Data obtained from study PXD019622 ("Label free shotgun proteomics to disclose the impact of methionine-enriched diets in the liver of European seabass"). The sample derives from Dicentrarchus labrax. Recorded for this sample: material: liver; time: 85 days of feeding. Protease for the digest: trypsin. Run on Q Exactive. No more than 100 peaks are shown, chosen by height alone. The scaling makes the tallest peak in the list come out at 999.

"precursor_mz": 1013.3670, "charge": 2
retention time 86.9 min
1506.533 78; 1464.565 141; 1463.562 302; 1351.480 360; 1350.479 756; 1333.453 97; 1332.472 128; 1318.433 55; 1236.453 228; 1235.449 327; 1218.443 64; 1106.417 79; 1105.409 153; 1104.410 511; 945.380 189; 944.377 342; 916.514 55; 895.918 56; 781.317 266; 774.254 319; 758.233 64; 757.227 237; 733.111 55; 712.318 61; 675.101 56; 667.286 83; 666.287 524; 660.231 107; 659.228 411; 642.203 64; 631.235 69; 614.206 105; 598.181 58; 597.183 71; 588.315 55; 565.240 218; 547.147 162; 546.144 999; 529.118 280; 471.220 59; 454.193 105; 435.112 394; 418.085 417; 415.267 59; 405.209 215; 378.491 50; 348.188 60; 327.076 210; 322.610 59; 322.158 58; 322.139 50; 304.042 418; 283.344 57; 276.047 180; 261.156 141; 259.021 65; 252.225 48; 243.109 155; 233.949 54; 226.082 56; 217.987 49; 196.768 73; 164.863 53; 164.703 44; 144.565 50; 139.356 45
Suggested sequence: C[+57.0215]C[+57.0215]NQLDMC[+57.0215]YDTC[+57.0215]GSNK
Estimated probability: 99%
Alternative assignments: none
PTMs: carbamidomethylation on C1, carbamidomethylation on C2, carbamidomethylation on C8 and carbamidomethylation on C12
Monoisotopic mass: 2024.7155 Da
Mass error: +2.0 ppm
Backbone bonds with an ion: 12 of 15
From protein: Group XIIB secretory phospholipase A2-like protein (PLA2G12B, A0A172EAM2)
Order not fixed by the main ion series: C1-N3, N15-K16
Annotation:
  243.11 internal-NQ
  261.16 y2
  348.19 y3
  405.21 y4
  418.09 b3-NH3
  435.11 b3
  471.22 internal-NQLD
  546.14 b4-NH3
  547.15 b4-NH3 13C
  565.24 y5
  659.23 b5-NH3
  660.23 b5-NH3 13C
  666.29 y6
  667.29 y6 13C
  774.25 b6-NH3
  781.32 y7
  944.38 y8
  945.38 y8 13C
  1104.41 y9
  1105.41 y9 13C
  1106.42 y9 13C2
  1235.45 y10
  1236.45 y10 13C
  1332.47 y11-H2O
  1333.45 y11-NH3
  1350.48 y11
  1351.48 y11 13C
  1463.56 y12
  1464.57 y12 13C